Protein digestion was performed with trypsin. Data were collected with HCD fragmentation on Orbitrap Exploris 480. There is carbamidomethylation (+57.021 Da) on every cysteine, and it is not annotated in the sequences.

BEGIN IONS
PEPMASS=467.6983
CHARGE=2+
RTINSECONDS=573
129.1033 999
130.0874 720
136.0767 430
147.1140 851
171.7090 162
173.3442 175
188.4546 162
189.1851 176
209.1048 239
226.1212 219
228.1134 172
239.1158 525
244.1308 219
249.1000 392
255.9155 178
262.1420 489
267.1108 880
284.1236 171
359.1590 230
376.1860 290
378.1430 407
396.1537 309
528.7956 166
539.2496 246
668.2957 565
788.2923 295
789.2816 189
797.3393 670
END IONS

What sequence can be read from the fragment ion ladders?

A neutral mass of 933.382 Da follows from the precursor at m/z 467.6983 with charge 2+.

With water plus a proton (19.018) as the starting point, the y ladder from the C-terminus reads:
y1 147.1140: +128.0962 = K
y2 262.1420: +115.0280 = D
y3 376.1860: +114.0440 = N
y4 539.2496: +163.0636 = Y
y5 668.2957: +129.0461 = E
y6 797.3393: +129.0436 = E
Intact peptide (MH+) less the final y ion: 137.05 = H

b ions in order from the N-terminus, measured from a proton (1.007):
b2 267.1108: +266.1035 = possibly E + H (order not shown)
b3 396.1537: +129.0429 = E
b ion 788.2923: +392.1386 = an unresolved gap
MH+ less water exceeds the last b ion by 128.09, corresponding to K

We match the spectrum to HEEYNDK, calculated mass 933.383 Da.

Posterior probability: 99%
Interpreted peaks: [(147.1140, "y1"), (262.1420, "y2"), (376.1860, "y3"), (539.2496, "y4"), (668.2957, "y5"), (797.3393, "y6"), (267.1108, "b2"), (396.1537, "b3"), (788.2923, "b6"), (129.1033, "y1-18"), (130.0874, "y1-17"), (244.1308, "y2-18"), (359.1590, "y3-17"), (249.1000, "b2-18"), (378.1430, "b3-18"), (239.1158, "a2"), (136.0767, "imm(Y)")]